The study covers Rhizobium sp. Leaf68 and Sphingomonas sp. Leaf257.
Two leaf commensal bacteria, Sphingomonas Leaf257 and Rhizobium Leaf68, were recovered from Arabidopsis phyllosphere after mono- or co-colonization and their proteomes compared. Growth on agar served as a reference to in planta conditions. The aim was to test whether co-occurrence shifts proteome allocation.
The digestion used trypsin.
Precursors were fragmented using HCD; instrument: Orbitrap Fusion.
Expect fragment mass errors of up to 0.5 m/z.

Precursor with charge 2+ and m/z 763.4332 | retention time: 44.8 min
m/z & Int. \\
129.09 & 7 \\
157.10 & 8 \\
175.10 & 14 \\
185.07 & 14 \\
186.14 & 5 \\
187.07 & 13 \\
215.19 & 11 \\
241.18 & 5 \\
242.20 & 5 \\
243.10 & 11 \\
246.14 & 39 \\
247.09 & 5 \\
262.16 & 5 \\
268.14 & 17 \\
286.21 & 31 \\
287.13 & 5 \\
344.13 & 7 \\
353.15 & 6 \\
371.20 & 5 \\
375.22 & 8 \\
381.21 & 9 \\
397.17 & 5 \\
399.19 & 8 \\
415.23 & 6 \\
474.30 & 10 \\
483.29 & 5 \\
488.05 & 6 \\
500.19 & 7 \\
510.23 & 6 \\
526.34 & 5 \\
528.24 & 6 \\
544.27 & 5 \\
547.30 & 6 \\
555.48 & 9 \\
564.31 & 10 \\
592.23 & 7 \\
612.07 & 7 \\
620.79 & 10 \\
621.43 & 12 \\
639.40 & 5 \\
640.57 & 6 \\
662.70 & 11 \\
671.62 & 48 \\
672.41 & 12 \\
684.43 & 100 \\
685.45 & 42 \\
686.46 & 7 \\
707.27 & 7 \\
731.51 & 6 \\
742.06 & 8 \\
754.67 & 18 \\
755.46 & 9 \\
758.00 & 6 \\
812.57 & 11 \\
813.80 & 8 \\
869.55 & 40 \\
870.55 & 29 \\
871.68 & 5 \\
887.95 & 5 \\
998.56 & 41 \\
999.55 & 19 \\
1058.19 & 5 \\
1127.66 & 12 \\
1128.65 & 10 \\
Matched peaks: 175.10 y1+, 185.07 b2+, 246.14 y2+, 268.14 b3-H2O+, 286.21 b3+, 371.20 a4+, 375.22 y3+, 381.21 b4-H2O+, 399.19 b4+, 474.30 y4+, 510.23 b5-H2O+, 528.24 b5+, 555.48 y10-H2O++, 564.31 y10++, 620.79 y11++, 639.40 b6-H2O+, 671.62 y12++, 684.43 y6+, 685.45 y6+ M+1, 754.67 prec-H2O++, 812.57 y7+, 869.55 y8+, 870.55 y8+ M+1, 998.56 y9+, 999.55 y9+ M+1, 1127.66 y10+, 1128.65 y10+ M+1
Sequence: LATLEEGKPIVEAR [near certain, 99%]
Molecular formula: C67H116N18O22; Calculated monoisotopic mass: 1524.8512 Da; Share of listed intensity explained: 69%; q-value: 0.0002; Neutral mass: 1524.852 Da; Residues the ladder does not order: L1-A2, P9-I10